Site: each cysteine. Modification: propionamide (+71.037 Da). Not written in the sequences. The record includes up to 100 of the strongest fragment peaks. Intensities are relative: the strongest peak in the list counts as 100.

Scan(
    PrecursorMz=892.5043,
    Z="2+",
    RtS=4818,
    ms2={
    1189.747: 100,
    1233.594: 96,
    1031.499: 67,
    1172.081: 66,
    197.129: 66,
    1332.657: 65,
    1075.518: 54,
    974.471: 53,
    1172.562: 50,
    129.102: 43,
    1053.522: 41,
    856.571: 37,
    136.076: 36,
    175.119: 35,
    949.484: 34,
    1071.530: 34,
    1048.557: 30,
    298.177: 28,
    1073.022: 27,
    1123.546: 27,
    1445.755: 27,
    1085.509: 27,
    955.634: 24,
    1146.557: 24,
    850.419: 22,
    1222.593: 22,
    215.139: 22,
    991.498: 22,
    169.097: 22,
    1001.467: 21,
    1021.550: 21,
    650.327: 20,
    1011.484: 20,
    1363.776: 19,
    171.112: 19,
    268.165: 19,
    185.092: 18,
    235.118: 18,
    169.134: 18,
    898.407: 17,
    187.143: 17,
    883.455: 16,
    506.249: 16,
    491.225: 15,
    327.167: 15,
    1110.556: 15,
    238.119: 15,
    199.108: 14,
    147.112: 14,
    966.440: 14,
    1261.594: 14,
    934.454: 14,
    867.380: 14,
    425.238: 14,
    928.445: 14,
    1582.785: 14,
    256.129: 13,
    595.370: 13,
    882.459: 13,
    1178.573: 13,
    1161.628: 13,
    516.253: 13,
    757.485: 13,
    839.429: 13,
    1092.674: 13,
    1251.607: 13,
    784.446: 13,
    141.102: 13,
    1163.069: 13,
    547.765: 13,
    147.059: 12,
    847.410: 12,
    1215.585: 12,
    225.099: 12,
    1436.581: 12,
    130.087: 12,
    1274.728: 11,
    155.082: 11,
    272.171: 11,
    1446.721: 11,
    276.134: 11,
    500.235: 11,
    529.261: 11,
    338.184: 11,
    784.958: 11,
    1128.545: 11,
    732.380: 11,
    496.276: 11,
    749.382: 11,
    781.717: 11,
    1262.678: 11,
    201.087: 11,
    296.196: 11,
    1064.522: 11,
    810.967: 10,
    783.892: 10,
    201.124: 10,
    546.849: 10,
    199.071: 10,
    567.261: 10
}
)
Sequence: YSGLCPHVVVLVATVR
Confidence: 99%
Runners-up: none in contention
Modified residues: only the fixed ones
Mass error: +7.1 ppm
Explained intensity: 15%
Protein match: C-1-tetrahydrofolate synthase, cytoplasmic (MTHFD1, P11586)
Protein positions: 687-702
Taxon: Homo sapiens
Measured neutral mass: 1782.994 Da
Stretches of unproven order: S2-L4, V10-V15
Explained peaks:
136.076 → Imm-Y
175.119 → y1+
546.849 → y10++
595.370 → y11++
757.485 → y7+
810.967 → y15++
856.571 → y8+
928.445 → b8+
955.634 → y9+
1092.674 → y10+
1189.747 → y11+
1363.776 → y12+

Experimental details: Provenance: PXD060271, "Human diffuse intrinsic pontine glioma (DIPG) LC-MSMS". The sample is from Homo sapiens. Digest: trypsin. Acquisition details: instrument Q Exactive HF, fragmentation HCD.